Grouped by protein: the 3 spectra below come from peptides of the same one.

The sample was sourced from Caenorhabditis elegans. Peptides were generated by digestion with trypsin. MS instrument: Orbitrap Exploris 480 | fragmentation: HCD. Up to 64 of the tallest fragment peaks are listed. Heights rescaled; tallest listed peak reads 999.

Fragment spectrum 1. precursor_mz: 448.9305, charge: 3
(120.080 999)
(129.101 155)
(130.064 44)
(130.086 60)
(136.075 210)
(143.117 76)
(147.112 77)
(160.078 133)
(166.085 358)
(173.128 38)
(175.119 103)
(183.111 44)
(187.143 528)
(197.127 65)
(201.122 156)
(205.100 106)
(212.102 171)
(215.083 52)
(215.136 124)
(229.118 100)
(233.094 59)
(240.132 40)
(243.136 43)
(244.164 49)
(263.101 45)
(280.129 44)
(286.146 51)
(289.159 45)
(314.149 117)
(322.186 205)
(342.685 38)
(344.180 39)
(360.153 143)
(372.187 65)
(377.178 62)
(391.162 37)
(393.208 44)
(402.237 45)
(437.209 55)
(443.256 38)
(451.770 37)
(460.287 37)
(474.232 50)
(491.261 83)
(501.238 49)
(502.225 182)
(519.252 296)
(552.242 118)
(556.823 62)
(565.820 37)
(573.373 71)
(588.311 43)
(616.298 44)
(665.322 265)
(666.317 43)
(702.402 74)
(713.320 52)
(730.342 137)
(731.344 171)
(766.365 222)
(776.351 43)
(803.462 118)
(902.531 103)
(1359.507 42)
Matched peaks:
y1	147.112
y4	460.287
y5	573.373
y6	702.402
y7	803.462
y7(2+)	402.237
y8	902.531
y8(2+)	451.770
y10(2+)	565.820
b2	215.136
b3	344.180
b4	443.256
y1-18	129.101
y1-17	130.086
y10-18(2+)	556.823
b2-18	197.127
a2	187.143
Peptide matches:
1) TLEVVTELANKK | secure

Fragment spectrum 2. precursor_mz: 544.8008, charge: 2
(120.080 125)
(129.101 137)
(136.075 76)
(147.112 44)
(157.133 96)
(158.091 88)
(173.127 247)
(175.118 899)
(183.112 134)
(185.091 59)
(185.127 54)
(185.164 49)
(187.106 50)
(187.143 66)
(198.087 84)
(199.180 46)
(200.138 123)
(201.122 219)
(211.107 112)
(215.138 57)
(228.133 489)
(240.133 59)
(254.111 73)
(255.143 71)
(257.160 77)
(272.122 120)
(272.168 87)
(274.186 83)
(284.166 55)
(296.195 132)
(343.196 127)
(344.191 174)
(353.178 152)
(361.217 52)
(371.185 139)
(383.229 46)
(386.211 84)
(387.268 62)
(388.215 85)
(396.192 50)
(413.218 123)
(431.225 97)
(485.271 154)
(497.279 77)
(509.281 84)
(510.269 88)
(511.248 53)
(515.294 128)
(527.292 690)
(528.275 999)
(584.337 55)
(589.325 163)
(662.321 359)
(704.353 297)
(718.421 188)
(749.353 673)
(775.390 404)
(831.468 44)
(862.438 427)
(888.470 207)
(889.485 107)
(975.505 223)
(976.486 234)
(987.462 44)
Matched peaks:
y1	175.118
y2	274.186
y3	387.268
y5	589.325
y6	704.353
y7	775.390
y8	888.470
y9	975.505
b2	201.122
y1-17	158.091
y2-17	257.160
y4-17	485.271
b2-18	183.112
b3-18	296.195
a2	173.127
Peptide matches:
1) LSLADSDIVR | secure

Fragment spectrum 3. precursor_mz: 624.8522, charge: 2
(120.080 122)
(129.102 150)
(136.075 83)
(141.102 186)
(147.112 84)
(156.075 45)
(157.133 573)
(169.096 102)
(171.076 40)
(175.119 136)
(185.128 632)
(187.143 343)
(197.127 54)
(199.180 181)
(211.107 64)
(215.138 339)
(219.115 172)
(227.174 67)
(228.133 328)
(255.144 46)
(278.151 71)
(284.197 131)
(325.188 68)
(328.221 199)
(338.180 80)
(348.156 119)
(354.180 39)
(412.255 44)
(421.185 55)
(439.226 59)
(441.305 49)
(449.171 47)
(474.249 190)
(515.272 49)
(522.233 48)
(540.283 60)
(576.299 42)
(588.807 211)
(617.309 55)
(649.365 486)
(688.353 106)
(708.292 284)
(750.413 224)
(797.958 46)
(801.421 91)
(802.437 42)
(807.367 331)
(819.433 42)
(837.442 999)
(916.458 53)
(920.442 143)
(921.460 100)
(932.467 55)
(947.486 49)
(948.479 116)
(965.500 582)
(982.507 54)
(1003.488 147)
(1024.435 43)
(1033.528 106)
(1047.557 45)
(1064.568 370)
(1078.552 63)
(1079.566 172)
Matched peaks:
y1	175.119
y2	338.180
y3	439.226
y5	649.365
y5(2+)	325.188
y6	750.413
y7	837.442
y8	965.500
y9	1064.568
b2	185.128
b3	284.197
b4	412.255
y7-18	819.433
y8-18	947.486
y8-17	948.479
y8-18(2+)	474.249
a2	157.133
internal LT-28	187.143
internal LT-18	197.127
internal LT	215.138
internal VQ	228.133
Imm-Y	136.075
Peptide matches:
1) AIVQSTPLTYR | secure

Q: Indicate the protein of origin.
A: GTF3C1 extended winged-helix domain-containing protein (tftc-1, U4PBT1).

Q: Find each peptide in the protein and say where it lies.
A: AIVQSTPLTYR (692-702), LSLADSDIVR (808-817), TLEVVTELANKK (996-1007).

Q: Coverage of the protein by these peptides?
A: The covered part amounts to 33 of 1371 residues (2%).